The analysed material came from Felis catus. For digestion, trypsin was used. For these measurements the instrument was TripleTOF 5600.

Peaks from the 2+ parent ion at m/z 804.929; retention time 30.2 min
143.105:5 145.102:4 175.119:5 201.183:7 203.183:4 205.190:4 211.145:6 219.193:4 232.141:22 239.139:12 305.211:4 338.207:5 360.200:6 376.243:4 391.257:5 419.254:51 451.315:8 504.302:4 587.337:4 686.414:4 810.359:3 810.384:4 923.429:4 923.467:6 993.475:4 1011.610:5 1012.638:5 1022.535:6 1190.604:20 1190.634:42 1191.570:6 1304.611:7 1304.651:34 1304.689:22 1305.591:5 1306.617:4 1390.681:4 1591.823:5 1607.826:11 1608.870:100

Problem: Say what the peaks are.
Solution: y1 = 175.119, y2 = 232.141, intact tag = 305.211, a1 = 391.257, b1 = 419.254, b3 = 587.337, b4 = 686.414, y8 = 810.384, y9 = 923.467, y10 = 1022.535, y12 = 1190.604, precursor = 1608.870

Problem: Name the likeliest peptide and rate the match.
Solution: [iTRAQ8plex]-NPAVLSAASFDGR (confidence 0.99)

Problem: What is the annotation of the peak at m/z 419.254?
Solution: The ion at m/z 419.254 is b1, corresponding to the first residue (N), charge 1+.

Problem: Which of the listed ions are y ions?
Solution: y1, y2, y8, y9, y10 and y12.